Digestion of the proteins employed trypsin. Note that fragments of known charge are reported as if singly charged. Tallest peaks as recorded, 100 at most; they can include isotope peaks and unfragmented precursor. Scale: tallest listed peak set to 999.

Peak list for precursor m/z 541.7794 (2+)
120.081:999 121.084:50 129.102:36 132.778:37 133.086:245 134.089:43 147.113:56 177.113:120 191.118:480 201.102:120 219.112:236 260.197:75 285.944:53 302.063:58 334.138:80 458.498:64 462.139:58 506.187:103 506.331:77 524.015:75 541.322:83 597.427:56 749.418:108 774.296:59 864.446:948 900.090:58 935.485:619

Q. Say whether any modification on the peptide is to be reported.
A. No modification to report.

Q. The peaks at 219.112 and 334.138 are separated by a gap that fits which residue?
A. Observed 115.026, residue mass 115.027, matched to aspartate (D).

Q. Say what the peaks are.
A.
147.113	y1 +K
260.197	y2 +L
506.331	y4 +FV
749.418	y6 +EN
864.446	y7 +D
935.485	y8 +A
219.112	b2 +FA
334.138	b3 +D
129.102	y1-H2O
201.102	b2-H2O
191.118	a2
506.187	internal DENF
120.081	imm. F
121.084	imm. F 13C

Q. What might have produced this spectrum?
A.
#1 FADENFVLK (secure, 99%)

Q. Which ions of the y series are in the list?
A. y1, y2, y4, y6, y7 and y8.

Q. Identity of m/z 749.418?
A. That peak, m/z 749.418, is y6: the last 6 residues (ENFVLK), charge 1+.

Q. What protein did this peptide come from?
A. Peptidyl-prolyl cis-trans isomerase (LOC126912208, A0A2H1WPA7, Spodoptera frugiperda), residues 102 to 110; number of other genes with the same peptide: 1.